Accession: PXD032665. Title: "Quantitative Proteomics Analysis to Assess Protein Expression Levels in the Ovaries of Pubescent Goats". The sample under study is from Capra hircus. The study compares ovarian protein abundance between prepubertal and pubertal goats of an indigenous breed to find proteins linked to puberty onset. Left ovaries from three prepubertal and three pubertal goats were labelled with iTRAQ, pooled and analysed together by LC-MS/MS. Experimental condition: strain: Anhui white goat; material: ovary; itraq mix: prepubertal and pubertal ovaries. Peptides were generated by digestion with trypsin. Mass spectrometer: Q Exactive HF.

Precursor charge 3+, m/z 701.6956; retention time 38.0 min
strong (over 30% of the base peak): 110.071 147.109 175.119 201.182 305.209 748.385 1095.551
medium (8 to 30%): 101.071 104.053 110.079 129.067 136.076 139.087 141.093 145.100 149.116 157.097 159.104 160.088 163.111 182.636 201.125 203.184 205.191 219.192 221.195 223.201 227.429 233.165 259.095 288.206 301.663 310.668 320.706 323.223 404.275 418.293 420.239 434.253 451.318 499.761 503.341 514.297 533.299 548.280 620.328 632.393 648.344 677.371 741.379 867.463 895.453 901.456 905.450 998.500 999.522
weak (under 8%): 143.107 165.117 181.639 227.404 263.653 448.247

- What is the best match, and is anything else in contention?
  [iTRAQ8plex]-GGNSQFLPPSHYPEIR
Match confidence: 0.99

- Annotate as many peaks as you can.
  Q immonium	101.071
H immonium	110.071
Y immonium	136.076
y1	175.119
y2	288.206
y8²⁺	499.761
y4	514.297
b3	533.299
y9²⁺	548.280
b4	620.328
y5	677.371
b5	748.385
a6	867.463
b6	895.453
y7	901.456
y8	998.500
y9	1095.551

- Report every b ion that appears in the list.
  b3, b4, b5 and b6.